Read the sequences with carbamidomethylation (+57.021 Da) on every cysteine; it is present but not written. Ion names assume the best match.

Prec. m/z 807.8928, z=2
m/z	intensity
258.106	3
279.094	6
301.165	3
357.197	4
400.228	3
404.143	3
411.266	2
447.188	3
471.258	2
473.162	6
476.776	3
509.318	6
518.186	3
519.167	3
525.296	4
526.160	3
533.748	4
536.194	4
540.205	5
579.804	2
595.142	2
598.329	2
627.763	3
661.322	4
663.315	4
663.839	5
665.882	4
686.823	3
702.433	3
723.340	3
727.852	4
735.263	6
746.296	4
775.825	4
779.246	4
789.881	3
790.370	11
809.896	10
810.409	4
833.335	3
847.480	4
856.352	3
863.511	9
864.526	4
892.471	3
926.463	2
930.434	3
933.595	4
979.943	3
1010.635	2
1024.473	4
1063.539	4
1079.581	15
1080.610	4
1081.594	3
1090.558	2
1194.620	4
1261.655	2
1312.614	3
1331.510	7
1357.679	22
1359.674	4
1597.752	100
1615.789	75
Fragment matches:
| m/z | ion |
|---|---|
| 1079.58 | y10 |
| 1194.62 | y11 |
| 1357.68 | y12 |
| 258.11 | b2 |
| 536.19 | b4 |
| 404.14 | b3-NH3 |
| 518.19 | b4-H2O |
| 519.17 | b4-NH3 |
ID: QEYDEGGPSIVHRK, 60%
Precursor neutral mass: 1613.771 Da

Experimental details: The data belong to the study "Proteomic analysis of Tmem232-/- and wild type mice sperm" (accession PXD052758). Sample: Mus musculus. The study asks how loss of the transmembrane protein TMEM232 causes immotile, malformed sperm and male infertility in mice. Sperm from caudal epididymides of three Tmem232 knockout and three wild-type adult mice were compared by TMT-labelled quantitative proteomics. Protein digestion was performed with trypsin. Which instrument? timsTOF Pro. Fragment m/z values are singly charged equivalents where a charge could be assigned, and as recorded otherwise.